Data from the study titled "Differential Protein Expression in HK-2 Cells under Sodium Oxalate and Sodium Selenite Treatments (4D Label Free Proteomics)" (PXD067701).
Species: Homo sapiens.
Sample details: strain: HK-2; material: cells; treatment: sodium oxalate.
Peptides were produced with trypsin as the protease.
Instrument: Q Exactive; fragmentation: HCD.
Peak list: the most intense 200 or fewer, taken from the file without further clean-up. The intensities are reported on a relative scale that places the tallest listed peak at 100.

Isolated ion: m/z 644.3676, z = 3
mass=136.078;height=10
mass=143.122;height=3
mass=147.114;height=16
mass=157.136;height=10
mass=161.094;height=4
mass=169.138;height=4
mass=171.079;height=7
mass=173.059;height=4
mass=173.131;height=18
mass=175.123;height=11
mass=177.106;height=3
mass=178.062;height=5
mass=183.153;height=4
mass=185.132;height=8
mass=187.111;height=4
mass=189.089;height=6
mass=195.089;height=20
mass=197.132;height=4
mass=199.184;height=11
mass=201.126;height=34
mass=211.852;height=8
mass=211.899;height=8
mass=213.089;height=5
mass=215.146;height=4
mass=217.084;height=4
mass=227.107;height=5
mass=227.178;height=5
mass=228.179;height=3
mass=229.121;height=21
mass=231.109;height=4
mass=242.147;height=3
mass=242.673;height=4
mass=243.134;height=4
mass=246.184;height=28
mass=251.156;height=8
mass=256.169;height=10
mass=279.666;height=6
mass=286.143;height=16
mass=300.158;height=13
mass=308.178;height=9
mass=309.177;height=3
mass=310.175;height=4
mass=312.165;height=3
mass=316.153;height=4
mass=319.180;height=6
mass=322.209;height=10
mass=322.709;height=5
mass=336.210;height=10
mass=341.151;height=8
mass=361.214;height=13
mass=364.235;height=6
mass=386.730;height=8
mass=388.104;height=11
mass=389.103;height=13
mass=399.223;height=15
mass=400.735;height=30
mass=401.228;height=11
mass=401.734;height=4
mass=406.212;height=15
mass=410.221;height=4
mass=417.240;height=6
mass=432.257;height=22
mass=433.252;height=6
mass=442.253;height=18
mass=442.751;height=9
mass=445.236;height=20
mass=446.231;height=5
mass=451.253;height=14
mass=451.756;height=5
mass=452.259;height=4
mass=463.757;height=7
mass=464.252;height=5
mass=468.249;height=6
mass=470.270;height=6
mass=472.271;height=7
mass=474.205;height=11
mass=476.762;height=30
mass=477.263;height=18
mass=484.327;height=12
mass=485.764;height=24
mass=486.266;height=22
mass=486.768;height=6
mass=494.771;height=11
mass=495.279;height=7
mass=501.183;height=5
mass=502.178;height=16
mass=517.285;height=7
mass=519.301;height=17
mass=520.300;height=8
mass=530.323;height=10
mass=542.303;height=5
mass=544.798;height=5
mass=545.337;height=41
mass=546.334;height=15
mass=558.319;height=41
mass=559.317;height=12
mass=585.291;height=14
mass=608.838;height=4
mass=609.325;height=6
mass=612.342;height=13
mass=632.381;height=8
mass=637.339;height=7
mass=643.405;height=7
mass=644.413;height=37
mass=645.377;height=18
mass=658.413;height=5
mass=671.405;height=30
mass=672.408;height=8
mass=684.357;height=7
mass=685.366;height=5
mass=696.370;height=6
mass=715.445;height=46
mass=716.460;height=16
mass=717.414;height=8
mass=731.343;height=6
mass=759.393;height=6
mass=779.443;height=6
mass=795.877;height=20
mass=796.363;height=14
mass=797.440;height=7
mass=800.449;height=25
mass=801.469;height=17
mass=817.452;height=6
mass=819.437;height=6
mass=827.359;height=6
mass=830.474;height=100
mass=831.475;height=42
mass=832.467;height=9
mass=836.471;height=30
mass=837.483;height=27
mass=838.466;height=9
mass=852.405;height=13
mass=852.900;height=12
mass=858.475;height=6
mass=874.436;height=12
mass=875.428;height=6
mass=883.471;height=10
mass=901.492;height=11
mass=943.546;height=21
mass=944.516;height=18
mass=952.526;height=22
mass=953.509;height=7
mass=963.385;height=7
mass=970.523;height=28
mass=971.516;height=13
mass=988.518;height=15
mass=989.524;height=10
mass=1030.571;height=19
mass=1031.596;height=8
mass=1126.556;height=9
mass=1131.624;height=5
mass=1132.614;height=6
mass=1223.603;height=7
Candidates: {"GHLHLLETSIDGILADVK": 0.99}
Modified residues: none
Chemical formula: C86H143N23O27
Monoisotopic mass: 1930.0524 Da
From protein: Laminin subunit gamma-2 (LAMC2, Q13753)
Location: 1154-1171
Protein's organism: Homo sapiens
Precursor neutral mass: 1930.081 Da
Peak assignments: y1+ at 147.114; y2+ at 246.184; y3+ at 361.214; y4+ at 432.257; y5+ at 545.337; y6+ at 658.413; y7+ at 715.445; y8+ at 830.474; y9+ at 943.546; y9++ at 472.271; y10+ at 1030.571; y11+ at 1131.624; b2+ at 195.089; b3+ at 308.178; b4+ at 445.236; b5+ at 558.319; b5++ at 279.666; b6+ at 671.405; b6++ at 336.210; b7+ at 800.449; b7++ at 400.735; b8+ at 901.492; b8++ at 451.253; b9+ at 988.518; b9++ at 494.771; b12++ at 637.339; y9-NH3++ at 463.757; b8-H2O+ at 883.471; b8-H2O++ at 442.253; b9-H2O+ at 970.523; b9-H2O++ at 485.764; b10-H2O++ at 542.303; a4+ at 417.240; a5+ at 530.323; LA-CO internal at 157.136; TS-CO internal at 161.094; TS-H2O internal at 171.079; DG internal at 173.059; SI-CO internal at 173.131; LA internal at 185.132; TS internal at 189.089; LL-CO internal at 199.184; SI internal at 201.126; LL internal at 227.178; ID internal at 229.121; LE internal at 243.134; IDG internal at 286.143; LAD internal at 300.158; SID internal at 316.153; b8-H2O++ isotope at 442.751; b8++ isotope at 451.756; b8++ 2nd isotope at 452.259; b9-H2O++ isotope at 486.266; b9-H2O++ 2nd isotope at 486.768; b5+ isotope at 559.317; b6+ isotope at 672.408; y8+ isotope at 831.475; b9+ isotope at 989.524